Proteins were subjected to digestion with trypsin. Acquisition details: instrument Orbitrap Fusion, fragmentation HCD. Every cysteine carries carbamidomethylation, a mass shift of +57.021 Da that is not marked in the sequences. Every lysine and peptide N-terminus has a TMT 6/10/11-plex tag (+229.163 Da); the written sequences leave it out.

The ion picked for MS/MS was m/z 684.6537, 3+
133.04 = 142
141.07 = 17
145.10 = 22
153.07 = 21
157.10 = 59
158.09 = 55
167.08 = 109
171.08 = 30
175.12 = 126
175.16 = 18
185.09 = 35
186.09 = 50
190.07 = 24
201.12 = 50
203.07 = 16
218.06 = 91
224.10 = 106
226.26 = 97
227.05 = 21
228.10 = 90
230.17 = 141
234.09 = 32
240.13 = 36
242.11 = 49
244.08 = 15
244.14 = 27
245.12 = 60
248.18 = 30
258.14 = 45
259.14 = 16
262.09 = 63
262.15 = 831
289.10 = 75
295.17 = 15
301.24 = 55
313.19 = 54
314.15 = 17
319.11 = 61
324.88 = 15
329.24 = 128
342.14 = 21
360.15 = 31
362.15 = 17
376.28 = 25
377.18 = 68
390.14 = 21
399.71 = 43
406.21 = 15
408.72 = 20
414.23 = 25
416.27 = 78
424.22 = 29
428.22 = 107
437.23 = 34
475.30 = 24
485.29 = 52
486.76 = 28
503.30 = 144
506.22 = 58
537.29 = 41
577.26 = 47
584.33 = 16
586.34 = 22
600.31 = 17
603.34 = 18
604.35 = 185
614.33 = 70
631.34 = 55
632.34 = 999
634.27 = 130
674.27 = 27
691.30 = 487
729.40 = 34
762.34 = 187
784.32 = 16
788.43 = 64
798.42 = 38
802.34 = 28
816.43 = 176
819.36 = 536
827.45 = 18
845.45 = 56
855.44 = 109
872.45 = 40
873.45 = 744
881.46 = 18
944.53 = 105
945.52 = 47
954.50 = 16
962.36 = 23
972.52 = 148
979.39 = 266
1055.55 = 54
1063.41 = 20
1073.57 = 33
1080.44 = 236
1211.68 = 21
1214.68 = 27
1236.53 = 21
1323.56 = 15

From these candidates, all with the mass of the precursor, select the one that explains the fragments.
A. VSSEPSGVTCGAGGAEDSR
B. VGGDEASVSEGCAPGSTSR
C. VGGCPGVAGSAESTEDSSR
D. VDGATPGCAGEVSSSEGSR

Answer: A

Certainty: firm
Peak annotations: immonium C(cam) (133.04); int. GV (157.10); y1-NH3 (158.09); int. PS-H2O (167.08); y1 (175.12); int. PS (185.09); int. GAG (186.09); int. CG-CO (190.07); int. VT (201.12); int. DS (203.07); int. CG (218.06); int. PSG-H2O (224.10); cleaved tag (230.17); int. TC-CO (234.09); int. GVT-H2O (240.13); int. PSG (242.11); int. TC-H2O (244.08); y2-H2O (244.14); y2-NH3 (245.12); int. GVT (258.14); int. TC (262.09); y2 (262.15); int. CGA (289.10); a1 (301.24); int. TCG (319.11); b1 (329.24); y3-NH3 (360.15); y3 (377.18); int. TCGA (390.14); b2 (416.27); a3 (475.30); b3-H2O (485.29); b3 (503.30); y4 (506.22); y5 (577.26); a4 (604.35); b4-H2O (614.33); b4 (632.34); y6 (634.27); y7-NH3 (674.27); y7 (691.30); b5 (729.40); y8 (762.34); a6 (788.43); b6-H2O (798.42); b6 (816.43); y9 (819.36); a7 (845.45); b7-H2O (855.44); b7 (873.45); y10-NH3 (962.36); b8 (972.52); y10 (979.39); b9-H2O (1055.55); y11-NH3 (1063.41); b9 (1073.57); y11 (1080.44); y13 (1236.53); y14 (1323.56)